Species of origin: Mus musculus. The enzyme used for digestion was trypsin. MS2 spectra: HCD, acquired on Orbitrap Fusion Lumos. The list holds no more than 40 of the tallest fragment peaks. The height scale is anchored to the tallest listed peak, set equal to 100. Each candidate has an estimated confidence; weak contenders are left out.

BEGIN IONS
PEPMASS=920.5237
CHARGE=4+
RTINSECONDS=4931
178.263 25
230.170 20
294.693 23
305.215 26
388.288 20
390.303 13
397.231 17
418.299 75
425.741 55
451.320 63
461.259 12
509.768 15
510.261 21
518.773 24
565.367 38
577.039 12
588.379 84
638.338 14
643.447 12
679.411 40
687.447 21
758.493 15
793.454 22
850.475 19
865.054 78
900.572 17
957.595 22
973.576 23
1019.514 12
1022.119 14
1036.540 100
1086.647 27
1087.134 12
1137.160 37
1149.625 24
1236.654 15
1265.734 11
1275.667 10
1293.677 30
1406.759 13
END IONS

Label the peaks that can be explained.
1036.540: b7
588.379: y2
865.054: y10++
418.299: b1
451.320: y1
679.411: b3
565.367: b2
1137.160: y15++
1293.677: b10
305.215: whole tag
1149.625: b8
294.693: y2++
973.576: y6
793.454: b4
957.595: y12++
687.447: y3
850.475: b5
900.572: y11++
1236.654: b9
1022.119: y13++
1406.759: b11
390.303: a1
1019.514: b7-NH3
577.039: y10+++
643.447: PLK(+304.21) internal
1265.734: y18++
1275.667: b10-H2O

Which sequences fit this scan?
{"(+304.21)-IFNNGADLSGITEENAPLK(+304.21)LSQAVHK(+304.21)": "near certain, 99%"}

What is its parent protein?
Alpha-1-antitrypsin 1-1 (Serpina1a, P07758), residues 329 to 354; number of other genes with the same peptide: 1.